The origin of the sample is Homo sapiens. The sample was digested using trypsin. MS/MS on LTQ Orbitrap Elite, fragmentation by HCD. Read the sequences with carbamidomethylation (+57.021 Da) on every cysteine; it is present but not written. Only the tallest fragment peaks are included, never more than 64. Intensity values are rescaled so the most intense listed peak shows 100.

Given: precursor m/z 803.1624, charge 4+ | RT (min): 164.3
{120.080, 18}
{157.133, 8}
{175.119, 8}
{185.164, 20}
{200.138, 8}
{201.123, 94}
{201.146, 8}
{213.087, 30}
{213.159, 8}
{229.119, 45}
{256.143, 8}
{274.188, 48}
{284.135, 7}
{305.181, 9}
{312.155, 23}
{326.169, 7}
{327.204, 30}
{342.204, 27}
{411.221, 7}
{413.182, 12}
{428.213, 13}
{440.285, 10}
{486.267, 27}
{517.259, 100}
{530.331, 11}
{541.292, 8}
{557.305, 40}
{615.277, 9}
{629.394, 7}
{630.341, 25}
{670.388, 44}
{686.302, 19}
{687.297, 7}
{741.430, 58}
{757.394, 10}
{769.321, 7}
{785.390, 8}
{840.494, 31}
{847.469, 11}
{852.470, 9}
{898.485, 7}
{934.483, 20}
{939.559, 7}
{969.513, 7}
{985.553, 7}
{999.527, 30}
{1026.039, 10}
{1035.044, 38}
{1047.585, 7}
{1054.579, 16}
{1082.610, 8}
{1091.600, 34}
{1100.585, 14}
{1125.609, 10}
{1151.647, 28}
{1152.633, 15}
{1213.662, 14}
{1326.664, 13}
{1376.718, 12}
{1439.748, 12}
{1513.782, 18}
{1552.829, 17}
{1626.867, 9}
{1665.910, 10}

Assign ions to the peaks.
m/z 175.119: y1 +R
m/z 274.188: y2 +V
m/z 486.267: y4 +PD
m/z 557.305: y5 +A
m/z 670.388: y6 +I
m/z 741.430: y7 +A
m/z 840.494: y8 +V
m/z 939.559: y9 +V
m/z 1151.647: y11 +PD
m/z 213.159: b2 +VI
m/z 327.204: b3 +N
m/z 440.285: b4 +L
m/z 852.470: b8
m/z 1054.579: b10 +MA
m/z 1125.609: b11 +A
m/z 185.164: a2
m/z 312.155: PDV internal
m/z 326.169: PLD internal
m/z 411.221: PDVV internal
m/z 413.182: PWE internal
m/z 615.277: PLDSMA internal
m/z 120.080: imm(F)

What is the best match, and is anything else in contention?
VINLPLDSMAAPWETGDTFPDVVAIAPDVR
Posterior probability: 99%
Alternatives: n/a
Probably co-isolated: DILATNGVIHYIDELLIPDSAK, charge 3, m/z 804.10; its peaks: b2 229.119, y3 305.181, b3 342.204, y5 517.259, y9 985.553, y10 1100.585, y11 1213.662, y13 1513.782, y14 1626.867